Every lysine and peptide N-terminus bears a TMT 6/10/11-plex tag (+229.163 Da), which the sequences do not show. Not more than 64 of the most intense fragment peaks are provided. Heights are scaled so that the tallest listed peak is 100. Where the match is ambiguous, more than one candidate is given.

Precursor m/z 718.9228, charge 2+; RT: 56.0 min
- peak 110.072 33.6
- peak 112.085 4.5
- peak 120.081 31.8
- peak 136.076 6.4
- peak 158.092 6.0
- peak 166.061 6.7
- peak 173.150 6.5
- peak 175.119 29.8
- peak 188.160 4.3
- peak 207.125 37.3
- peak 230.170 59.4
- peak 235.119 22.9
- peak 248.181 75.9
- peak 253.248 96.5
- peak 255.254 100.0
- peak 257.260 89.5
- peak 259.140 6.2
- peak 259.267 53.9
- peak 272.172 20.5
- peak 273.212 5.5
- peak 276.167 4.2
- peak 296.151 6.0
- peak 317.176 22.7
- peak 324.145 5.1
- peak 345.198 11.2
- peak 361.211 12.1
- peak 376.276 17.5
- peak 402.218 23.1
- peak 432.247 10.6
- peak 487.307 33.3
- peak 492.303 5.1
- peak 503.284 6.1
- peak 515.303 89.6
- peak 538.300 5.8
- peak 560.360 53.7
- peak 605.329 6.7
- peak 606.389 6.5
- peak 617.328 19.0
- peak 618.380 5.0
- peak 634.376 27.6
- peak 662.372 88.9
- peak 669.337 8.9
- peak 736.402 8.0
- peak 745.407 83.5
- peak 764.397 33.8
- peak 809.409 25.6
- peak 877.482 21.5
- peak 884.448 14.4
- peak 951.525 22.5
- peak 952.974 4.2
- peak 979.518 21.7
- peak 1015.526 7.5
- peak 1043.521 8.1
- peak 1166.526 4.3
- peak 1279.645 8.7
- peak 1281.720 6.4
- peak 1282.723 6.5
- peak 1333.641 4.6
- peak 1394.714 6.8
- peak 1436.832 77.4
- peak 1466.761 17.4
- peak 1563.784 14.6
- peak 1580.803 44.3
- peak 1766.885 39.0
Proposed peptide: MAANFIPSK [90%]
Elemental formula: C60[13C]8H111N13[15N]2O16S; Explained intensity: 21%; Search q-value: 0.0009; Species: Pisum sativum; Neutral mass: 1435.831 Da
Fragment matches: 120.081 is imm(F); 230.170 is cleaved tag; 361.211 is b1; 376.276 is y1; 432.247 is b2; 503.284 is b3; 560.360 is y3; 617.328 is b4; 736.402 is a5; 764.397 is b5; 877.482 is b6; 1436.832 is precursor

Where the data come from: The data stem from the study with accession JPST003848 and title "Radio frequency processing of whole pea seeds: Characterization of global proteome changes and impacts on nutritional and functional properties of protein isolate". The sample was obtained from Lathyrus oleraceus subsp. oleraceus. Recorded for this sample: material: seed protein isolate. Protease used: trypsin. Instrument: Q Exactive.